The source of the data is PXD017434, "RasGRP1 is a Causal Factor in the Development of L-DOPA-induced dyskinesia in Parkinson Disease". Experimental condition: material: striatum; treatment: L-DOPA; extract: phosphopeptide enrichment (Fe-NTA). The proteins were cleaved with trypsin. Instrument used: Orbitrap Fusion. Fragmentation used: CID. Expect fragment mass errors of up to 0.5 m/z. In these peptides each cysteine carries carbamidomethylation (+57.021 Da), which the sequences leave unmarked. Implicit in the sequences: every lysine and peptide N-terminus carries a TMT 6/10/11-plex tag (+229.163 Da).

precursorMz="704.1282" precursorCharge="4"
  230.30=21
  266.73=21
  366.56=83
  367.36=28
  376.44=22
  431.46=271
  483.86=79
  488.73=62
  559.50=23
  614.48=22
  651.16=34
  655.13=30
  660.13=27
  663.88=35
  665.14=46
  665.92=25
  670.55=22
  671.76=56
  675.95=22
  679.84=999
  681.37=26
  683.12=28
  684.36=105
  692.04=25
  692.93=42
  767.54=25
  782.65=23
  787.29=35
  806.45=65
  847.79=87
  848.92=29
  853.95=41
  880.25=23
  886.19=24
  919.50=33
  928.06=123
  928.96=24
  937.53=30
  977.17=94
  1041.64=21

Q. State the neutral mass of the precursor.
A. Evaluating 4 × (m/z − 1.00728) gives 2812.484 Da.

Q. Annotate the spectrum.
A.
266.73 → y2++
366.56 → y4++
376.44 → y1
431.46 → y5++
679.84 → precursor-H3PO4++++
767.54 → b4
919.50 → b11++
928.06 → b12-H3PO4++
977.17 → b12++
1041.64 → b13++

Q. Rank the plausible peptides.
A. S(ph)IQEIQELDKDDESLRK, probability 99%

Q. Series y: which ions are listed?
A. y1, y2, y4 and y5.

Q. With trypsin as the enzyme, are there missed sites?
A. The sequence shows 2: after K10 and R16.